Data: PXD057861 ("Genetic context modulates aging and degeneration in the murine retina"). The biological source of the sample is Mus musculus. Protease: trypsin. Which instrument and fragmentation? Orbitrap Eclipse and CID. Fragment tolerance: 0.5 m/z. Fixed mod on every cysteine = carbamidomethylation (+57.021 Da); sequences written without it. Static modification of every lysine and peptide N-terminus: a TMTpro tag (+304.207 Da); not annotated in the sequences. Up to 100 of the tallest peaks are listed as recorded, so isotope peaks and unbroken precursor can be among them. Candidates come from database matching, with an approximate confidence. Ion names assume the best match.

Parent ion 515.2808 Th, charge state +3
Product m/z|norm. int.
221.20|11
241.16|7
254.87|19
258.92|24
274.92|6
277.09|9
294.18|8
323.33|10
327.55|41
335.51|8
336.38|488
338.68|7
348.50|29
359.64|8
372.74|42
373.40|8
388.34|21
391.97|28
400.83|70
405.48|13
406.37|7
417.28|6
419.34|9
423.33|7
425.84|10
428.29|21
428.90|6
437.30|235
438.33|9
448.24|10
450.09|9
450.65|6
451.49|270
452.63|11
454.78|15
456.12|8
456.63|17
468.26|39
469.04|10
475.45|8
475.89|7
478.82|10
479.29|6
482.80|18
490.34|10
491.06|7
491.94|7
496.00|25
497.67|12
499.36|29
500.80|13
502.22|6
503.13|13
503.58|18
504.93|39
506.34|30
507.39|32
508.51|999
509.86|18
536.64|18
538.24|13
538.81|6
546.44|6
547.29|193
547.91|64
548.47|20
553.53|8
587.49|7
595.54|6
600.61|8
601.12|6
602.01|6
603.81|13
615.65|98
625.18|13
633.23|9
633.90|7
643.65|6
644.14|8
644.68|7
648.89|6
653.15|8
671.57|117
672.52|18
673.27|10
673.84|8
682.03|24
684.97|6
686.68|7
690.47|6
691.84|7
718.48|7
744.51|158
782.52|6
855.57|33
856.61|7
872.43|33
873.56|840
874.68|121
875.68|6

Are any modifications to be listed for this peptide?
No modification to report.

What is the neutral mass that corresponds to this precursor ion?
Applying (m/z − 1.00728) × 3 yields 1542.821 Da.

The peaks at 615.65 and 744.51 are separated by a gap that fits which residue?
Gap: 128.86 | Match: glutamate (E) | Residue mass: 129.04

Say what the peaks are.
y3^2+ at 336.38 | y4-H2O^2+ at 391.97 | y4^2+ at 400.83 | b4^2+ at 437.30 | y1 at 451.49 | y1 M+1 at 452.63 | y2 at 508.51 | b6^2+ at 547.29 | b2 at 615.65 | y3 at 671.57 | y3 M+1 at 672.52 | b3 at 744.51 | b4-H2O at 855.57 | b4-H2O M+1 at 856.61 | b4 at 873.56 | b4 M+1 at 874.68

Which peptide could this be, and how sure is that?
YFEEYGK
Conf.: very strong
Competing matches: none found

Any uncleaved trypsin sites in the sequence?
Count: 0.